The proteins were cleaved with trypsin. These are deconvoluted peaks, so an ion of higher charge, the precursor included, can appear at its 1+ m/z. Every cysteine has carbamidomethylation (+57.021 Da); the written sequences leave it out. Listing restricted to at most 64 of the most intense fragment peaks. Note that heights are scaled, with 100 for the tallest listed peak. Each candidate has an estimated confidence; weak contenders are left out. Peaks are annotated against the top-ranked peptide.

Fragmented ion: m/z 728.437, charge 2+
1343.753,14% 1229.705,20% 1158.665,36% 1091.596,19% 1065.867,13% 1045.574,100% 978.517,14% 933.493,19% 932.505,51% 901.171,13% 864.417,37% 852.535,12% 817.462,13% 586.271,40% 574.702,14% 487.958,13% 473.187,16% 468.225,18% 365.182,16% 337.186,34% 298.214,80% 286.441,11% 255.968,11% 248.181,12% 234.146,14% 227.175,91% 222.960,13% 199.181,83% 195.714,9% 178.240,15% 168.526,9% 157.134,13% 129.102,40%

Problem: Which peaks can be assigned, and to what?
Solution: y1-H2O at 129.10 | a2 at 199.18 | b2 at 227.18 | y2 at 234.15 | b3 at 298.21 | int. DDIE at 473.19 | y7 at 817.46 | y8 at 932.51 | y9 at 1045.57 | y10 at 1158.67 | y11 at 1229.71

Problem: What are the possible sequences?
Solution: LLALIDDIELISK
Match confidence: confident, 99%

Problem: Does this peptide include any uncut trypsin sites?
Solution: Zero.

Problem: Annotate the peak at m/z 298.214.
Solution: The m/z 298.214 peak is b3, meaning the first 3 residues (LLA), charge 1+.